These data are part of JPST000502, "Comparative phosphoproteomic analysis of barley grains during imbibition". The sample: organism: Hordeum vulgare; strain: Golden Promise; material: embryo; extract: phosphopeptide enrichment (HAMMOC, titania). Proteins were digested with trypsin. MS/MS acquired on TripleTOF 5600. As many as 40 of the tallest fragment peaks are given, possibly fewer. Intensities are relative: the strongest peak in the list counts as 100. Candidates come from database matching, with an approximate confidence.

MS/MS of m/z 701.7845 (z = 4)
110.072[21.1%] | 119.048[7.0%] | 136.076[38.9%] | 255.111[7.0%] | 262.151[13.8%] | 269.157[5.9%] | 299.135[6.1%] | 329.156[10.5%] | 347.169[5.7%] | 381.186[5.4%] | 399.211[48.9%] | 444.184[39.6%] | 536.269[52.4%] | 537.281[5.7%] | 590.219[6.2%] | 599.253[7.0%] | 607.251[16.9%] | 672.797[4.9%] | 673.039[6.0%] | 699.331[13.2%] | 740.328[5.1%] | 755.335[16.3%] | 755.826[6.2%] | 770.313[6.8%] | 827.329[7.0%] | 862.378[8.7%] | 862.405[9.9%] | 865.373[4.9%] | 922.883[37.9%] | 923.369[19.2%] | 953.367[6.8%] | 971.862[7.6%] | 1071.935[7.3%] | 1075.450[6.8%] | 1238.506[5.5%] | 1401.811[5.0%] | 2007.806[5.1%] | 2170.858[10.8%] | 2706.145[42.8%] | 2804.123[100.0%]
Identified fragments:
262.151 → y2
399.211 → y3
536.269 → y4
699.331 → y5
862.405 → y6
599.253 → y9^2
1238.506 → y20^2
329.156 → b3
444.184 → b4
607.251 → b5
770.313 → b6
827.329 → b7
971.862 → b17^2
255.111 → b2-17
590.219 → b5-17
953.367 → b9-98
755.335 → b14-98^2
865.373 → b16-98^2
922.883 → b17-98^2
2007.806 → b18-98
2170.858 → b19-98
2804.123 → precursor
110.072 → Imm-H
136.076 → Imm-Y
Interpretation: DRGDYYGGS[+79.9663]LDRGDYGDYYHHSR [0.99]
Modified residues: phosphorylation on S9; Elemental formula: C117H159N36O44P; Calculated monoisotopic mass: 2803.1048 Da; Mass error: +1.4 ppm; Share of listed intensity explained: 77%; Bonds covered: 11 of 22; Stretches of unproven order: D1-G3, G8-D14, Y15-D17, S22-R23